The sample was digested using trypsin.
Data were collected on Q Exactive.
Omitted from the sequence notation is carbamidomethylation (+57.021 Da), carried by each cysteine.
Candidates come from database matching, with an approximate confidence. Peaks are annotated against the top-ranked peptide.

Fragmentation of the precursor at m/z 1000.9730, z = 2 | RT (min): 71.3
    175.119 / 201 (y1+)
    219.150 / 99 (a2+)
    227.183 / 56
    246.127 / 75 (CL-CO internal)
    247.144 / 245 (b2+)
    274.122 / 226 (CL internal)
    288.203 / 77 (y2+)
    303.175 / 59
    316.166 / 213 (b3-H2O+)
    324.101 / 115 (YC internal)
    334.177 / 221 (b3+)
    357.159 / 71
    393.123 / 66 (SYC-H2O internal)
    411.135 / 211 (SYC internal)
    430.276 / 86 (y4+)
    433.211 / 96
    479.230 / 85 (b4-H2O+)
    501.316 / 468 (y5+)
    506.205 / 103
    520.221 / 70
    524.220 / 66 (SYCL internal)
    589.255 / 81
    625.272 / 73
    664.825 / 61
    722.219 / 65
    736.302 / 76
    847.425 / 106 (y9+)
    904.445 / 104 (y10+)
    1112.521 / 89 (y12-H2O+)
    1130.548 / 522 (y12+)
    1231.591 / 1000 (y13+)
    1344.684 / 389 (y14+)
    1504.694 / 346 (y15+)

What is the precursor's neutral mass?
Using (m/z − 1.00728) × 2, the mass is 1999.931 Da.

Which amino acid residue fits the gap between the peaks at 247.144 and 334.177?
It works out to 87.033, which fits serine (S) (residue mass 87.032).

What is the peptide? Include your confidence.
VFSYCLTEPGSGSDAAALR, 99%